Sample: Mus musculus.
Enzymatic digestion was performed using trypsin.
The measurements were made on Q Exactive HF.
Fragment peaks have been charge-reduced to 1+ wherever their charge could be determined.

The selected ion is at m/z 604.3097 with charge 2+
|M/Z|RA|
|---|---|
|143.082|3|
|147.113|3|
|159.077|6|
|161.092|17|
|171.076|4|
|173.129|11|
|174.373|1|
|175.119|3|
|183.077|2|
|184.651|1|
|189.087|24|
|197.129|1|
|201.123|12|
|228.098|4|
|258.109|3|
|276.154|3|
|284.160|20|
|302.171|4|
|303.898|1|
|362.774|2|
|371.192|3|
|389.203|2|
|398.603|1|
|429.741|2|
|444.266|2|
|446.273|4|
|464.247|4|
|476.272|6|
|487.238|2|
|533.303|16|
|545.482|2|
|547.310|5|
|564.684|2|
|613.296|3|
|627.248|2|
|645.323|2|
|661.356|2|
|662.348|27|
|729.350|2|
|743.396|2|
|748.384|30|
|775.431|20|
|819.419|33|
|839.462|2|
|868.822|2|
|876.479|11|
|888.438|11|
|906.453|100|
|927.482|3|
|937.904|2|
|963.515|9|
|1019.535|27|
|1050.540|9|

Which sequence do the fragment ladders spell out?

Neutral precursor mass: 1206.605 Da, from m/z 604.3097 at charge 2+.

y ladder, starting at 19.018 for water plus a proton, read from the C-terminus:
y1 147.113: +128.095 = K
y2 276.154: +129.041 = E
y4 476.272: +200.118 = a gap (could be L/I + S, or T + V, in either order)
y5 547.310: +71.038 = A
y6 661.356: +114.046 = N
y7 748.384: +87.028 = S
y8 819.419: +71.035 = A
y9 906.453: +87.034 = S
y10 1019.535: +113.082 = L/I
Step from the final y ion to the whole peptide (MH+): 188.08 = a gap (could be G + M, or S + T, in either order)

b ladder from the N-terminus, baseline proton = 1.007:
b2 189.087: +188.080 = a gap (could be G + M, or S + T, in either order)
b3 302.171: +113.084 = L/I
b4 389.203: +87.032 = S

Putting the steps together: [gap 188.080]LSASNA[gap 200.118]EK. This is not a full sequence. Read L as L or I.

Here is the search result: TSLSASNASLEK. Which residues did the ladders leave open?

TS weighs 188.080, for the gap of 188.080.
SL weighs 200.116, for the gap of 200.118.
The peptide's calculated mass is 1206.609 Da.

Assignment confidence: very high
Fragment matches:
y9+: 906.453
y8+: 819.419
y7+: 748.384
y10+: 1019.535
b2+: 189.087
b3-H2O+: 284.160
a2+: 161.092
internal SL: 201.123
y9-H2O+: 888.438
internal SL-CO: 173.129
y4+: 476.272
internal SA: 159.077
y5+: 547.310
b2-H2O+: 171.076
b3+: 302.171
b4-H2O+: 371.192
y1+: 147.113
y2+: 276.154
y6+: 661.356
b4+: 389.203